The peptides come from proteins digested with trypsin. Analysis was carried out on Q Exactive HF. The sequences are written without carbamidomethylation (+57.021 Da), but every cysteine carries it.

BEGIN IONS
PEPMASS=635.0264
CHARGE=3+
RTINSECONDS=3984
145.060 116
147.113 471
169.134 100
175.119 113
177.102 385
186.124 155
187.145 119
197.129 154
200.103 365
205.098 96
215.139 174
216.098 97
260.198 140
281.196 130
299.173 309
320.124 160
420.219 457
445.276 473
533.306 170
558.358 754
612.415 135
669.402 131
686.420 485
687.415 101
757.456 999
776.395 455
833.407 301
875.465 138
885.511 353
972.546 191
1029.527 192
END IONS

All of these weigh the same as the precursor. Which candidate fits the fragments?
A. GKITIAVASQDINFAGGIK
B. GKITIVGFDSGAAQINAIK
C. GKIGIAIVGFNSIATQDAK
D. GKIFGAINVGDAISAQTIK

B fits best. Matched fragment ions of the b and y series: 4 for A, 10 for B, 2 for C and 4 for D.

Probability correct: 99%
Ions assigned:
mz,ion
145.060,internal SG
147.113,y1+
177.102,internal GF-CO
186.124,b2+
187.145,internal IT-CO
197.129,internal IT-H2O
200.103,internal AQ
205.098,internal GF
215.139,internal IT
216.098,internal SGA
260.198,y2+
281.196,b3-H2O+
299.173,internal INA
320.124,internal GFD
445.276,y4+
558.358,y5+
612.415,b6+
686.420,y6+
757.456,y7+
885.511,y9+
972.546,y10+
Probably mixed in: AKELFDEPVVNEIASSR, charge 3, m/z 635.33; its peaks: y1+ 175.119, y4+ 420.219, y5+ 533.306, y7+ 776.395, b7+ 833.407, b9+ 1029.527